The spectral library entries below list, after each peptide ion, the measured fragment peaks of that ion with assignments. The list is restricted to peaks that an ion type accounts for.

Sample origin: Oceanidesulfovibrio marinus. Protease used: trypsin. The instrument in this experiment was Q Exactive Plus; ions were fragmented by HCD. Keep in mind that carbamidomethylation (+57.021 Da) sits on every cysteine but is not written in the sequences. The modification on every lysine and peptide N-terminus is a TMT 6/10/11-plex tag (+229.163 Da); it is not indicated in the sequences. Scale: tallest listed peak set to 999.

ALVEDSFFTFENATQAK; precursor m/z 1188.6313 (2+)
230.170	703	cleaved tag
273.212	151	a1
301.207	559	b1
376.275	666	y1
386.295	129	a2
414.291	798	b2
447.312	458	y2
485.365	83	a3
513.359	621	b3
575.371	312	y3
642.402	424	b4
676.418	304	y4
747.456	169	y5
757.429	999	b5
844.462	264	b6
861.499	314	y6
963.535	85	a7
973.522	112	b7-H2O
990.541	244	y7
991.532	337	b7
1137.610	221	y8
1138.601	371	b8
1179.623	253	p-H2O²⁺
1180.123	488	p-NH3²⁺
1221.635	84	b9-H2O
1238.658	262	y9
1239.653	311	b9
1385.724	204	y10
1515.763	116	b11
1532.794	100	y11
1619.826	346	y12
1734.858	92	y13
1863.895	157	y14
Match probability: 0.99

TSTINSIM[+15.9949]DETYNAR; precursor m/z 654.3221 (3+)
102.055	873	Imm-E
175.119	742	y1
230.170	558	cleaved tag
519.297	839	b3
624.309	649	y5
632.382	935	b4
753.351	536	y6
815.447	651	b6-H2O
833.460	931	b6
868.377	952	y7
951.414	999	y8-CH4SO
1015.414	629	y8
Match probability: 0.99

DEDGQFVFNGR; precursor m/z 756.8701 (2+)
112.087	107	Imm-R-NH3
120.081	435	Imm-F
158.092	165	y1-NH3
175.119	634	y1
215.114	117	y2-NH3
230.170	958	cleaved tag
232.140	141	y2
329.156	202	y3-NH3
345.196	465	b1
474.238	239	b2
476.226	128	y4-NH3
493.251	134	y4
589.265	999	b3
592.319	152	y5
739.383	195	y6
747.858	297	p-H2O²⁺
748.354	413	p-NH3²⁺
774.346	457	b5
921.415	451	b6
924.467	932	y8
1020.484	359	b7
1039.494	139	y9
1168.541	294	y10
Match probability: 0.99

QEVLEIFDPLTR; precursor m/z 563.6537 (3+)
102.055	133	Imm-E
120.081	358	Imm-F
175.119	92	y1
215.139	76	LT internal
230.170	80	cleaved tag
243.134	96	LE internal
243.655	122	y4²⁺
358.228	52	b1
486.303	999	y4
487.270	282	b2
586.339	447	b3
601.329	142	y5
699.423	251	b4
748.398	202	y6
828.466	467	b5
861.482	99	y7
941.550	55	b6
990.526	55	y8
Match probability: 0.99